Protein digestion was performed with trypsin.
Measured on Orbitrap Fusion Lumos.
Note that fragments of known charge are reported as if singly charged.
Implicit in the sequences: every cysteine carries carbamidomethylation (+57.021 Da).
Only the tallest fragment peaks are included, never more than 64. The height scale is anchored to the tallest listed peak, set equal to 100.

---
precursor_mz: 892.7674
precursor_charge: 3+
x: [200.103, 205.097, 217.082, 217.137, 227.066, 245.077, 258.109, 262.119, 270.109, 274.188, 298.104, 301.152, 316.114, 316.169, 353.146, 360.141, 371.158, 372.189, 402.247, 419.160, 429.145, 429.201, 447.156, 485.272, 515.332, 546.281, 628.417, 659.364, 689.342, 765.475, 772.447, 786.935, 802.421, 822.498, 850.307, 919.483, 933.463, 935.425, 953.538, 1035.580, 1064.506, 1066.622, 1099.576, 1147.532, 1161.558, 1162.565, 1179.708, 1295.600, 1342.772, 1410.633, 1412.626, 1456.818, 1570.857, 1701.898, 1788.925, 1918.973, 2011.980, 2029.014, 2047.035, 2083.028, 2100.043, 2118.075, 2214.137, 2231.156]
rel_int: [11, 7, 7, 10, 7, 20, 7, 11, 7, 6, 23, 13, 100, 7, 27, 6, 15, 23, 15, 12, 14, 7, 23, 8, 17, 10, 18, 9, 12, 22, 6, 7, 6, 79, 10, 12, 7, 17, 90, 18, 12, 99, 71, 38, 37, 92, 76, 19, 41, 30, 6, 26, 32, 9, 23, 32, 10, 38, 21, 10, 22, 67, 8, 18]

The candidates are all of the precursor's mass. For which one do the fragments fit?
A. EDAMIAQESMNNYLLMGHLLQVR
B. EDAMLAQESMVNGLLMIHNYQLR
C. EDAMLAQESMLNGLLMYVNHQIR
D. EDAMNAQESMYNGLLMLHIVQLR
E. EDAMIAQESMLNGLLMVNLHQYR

A fits best. b and y ions matched: 17 for A, 6 for B, 6 for C, 6 for D and 6 for E.

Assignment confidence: confident
Assigned peaks: 274.188: y(2), 402.247: y(3), 515.332: y(4), 628.417: y(5), 765.475: y(6), 822.498: y(7), 953.538: y(8), 1066.622: y(9), 1179.708: y(10), 1342.772: y(11), 1456.818: y(12), 1570.857: y(13), 1701.898: y(14), 1788.925: y(15), 245.077: b(2), 316.114: b(3), 447.156: b(4), 2029.014: y(17)-17, 2100.043: y(18)-17, 227.066: b(2)-18, 298.104: b(3)-18, 429.145: b(4)-18, 217.082: a(2), 419.160: a(4), 200.103: internal AQ, 258.109: internal QE, 316.169: internal AMI